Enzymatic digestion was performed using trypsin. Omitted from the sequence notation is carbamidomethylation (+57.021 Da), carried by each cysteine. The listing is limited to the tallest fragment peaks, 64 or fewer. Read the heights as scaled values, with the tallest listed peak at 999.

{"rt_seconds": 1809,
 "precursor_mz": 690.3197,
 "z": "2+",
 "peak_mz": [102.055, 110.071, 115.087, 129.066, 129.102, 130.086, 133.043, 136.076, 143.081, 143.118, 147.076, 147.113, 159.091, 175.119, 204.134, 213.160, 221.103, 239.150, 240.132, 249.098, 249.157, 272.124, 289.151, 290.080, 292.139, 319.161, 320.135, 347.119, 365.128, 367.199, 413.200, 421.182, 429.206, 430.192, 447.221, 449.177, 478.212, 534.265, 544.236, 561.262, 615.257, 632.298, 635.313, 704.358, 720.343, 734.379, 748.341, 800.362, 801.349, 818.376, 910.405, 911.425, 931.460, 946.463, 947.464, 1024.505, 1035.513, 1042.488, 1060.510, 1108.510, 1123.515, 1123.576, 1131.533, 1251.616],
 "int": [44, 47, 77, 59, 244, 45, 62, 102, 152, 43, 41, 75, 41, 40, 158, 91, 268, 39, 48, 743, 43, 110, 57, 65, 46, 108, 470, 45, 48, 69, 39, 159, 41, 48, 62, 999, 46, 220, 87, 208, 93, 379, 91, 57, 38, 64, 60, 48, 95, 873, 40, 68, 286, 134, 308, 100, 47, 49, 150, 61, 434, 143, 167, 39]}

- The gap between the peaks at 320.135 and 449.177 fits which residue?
  Gap 129.042: glutamate (E), residue mass 129.043.

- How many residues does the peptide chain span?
  Length: 12 residues.

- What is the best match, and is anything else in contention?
  [Gln->pyro-Glu]-QHAEIWANQDGK 0.99

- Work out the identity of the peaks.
  449.177 b4, 818.376 y7, 249.098 b2, 320.135 b3, 632.298 y6, 931.460 y8, 221.103 a2, 129.102 y1-H2O, 561.262 y5, 1131.533 y10, 421.182 a4, 204.134 y2, 1060.510 y9, 319.161 y3, 801.349 y7-NH3, 544.236 y5-NH3, 147.113 y1, 447.221 y4, 748.341 b6, 1042.488 y9-H2O, 430.192 y4-NH3, 800.362 y7-H2O, 110.071 immonium H, 292.139 a3, 130.086 y1-NH3, 102.055 immonium E, 429.206 y4-H2O, 159.091 immonium W, 720.343 a6
Another precursor seems to contribute: AAECPDVTSNWK [z=2] - 143.081 b2, 272.124 b3, 534.265 y4, 635.313 y5, 734.379 y6, 946.463 y8